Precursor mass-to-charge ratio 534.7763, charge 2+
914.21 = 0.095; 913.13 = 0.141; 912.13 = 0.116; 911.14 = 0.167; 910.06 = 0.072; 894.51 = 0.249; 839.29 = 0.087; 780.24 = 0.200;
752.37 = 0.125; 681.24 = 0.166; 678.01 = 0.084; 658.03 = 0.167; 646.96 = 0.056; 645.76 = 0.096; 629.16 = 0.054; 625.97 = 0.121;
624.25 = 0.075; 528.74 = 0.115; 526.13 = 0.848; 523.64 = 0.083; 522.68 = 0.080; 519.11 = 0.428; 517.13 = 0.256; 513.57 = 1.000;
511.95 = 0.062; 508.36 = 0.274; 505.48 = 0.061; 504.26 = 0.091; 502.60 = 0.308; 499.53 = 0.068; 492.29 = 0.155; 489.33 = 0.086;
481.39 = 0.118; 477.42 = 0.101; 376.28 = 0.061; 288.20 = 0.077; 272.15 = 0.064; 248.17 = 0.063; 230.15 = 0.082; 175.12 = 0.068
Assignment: (+229.16)-SC(+57.02)FGVNR, probability 99%
PTMs: a TMT 6/10/11-plex tag on the N-terminus and carbamidomethylation on C2
Formula: C42[13C]4H74N13[15N]O13S
Error: -0.4 ppm
Explained intensity: 29%
Cleavages seen: 6 of 6
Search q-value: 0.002
Protein: V-type proton ATPase 116 kDa subunit a 2 (ATP6V0A2, Q9Y487)
Organism: Homo sapiens
Precursor neutral mass: 1067.538 Da
Residues the ladder does not order: none
Interpreted peaks: 175.12 [y1] | 272.15 [y2-NH3] | 477.42 [b2] | 526.13 [precursor-H2O++] | 624.25 [b3] | 681.24 [b4] | 752.37 [y6] | 780.24 [b5] | 894.51 [b6]

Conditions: The sample under study is from Homo sapiens. The sample: run type: fraction series; material: hiPSC-derived pancreatic endocrine cells and adult pancreatic islets (mixed in TMT pool); extract: basic pH reversed-phase peptide fraction. Proteolytic enzyme: trypsin. MS2 spectra: CID, acquired on Orbitrap Fusion. Expect fragment mass errors of up to 0.5 m/z.